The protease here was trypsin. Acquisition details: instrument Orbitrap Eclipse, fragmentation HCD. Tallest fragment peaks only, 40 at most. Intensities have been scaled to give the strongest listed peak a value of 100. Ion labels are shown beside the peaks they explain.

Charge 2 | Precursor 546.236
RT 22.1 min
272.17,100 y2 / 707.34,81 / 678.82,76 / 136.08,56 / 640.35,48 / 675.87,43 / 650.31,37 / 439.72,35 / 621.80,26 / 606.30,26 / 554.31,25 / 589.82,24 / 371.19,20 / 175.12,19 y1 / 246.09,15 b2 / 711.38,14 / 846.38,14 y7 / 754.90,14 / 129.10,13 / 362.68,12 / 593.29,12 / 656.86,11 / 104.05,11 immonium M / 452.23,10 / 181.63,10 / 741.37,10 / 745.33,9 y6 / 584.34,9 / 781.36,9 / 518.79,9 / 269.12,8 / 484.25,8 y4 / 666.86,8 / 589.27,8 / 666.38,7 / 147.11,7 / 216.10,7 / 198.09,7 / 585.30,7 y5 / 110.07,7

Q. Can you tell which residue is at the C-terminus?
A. Arginine (R)

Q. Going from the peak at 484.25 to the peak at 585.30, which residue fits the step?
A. The gap is 101.05, which matches threonine (T), residue mass 101.05.

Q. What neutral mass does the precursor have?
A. By the relation M = (m/z − 1.00728) × 2, M is 1090.457 Da.

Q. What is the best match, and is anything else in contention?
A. MNTC(+57.02)TPDPR, 99%

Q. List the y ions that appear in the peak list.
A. y1, y2, y4, y5, y6 and y7.

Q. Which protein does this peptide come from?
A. Condensin-2 complex subunit H2 (Ncaph2, G3I2W4), residues 181 to 189.

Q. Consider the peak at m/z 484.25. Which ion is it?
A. m/z 484.25 corresponds to y4, i.e. the last 4 residues (PDPR), charge 1+.

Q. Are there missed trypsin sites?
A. None present.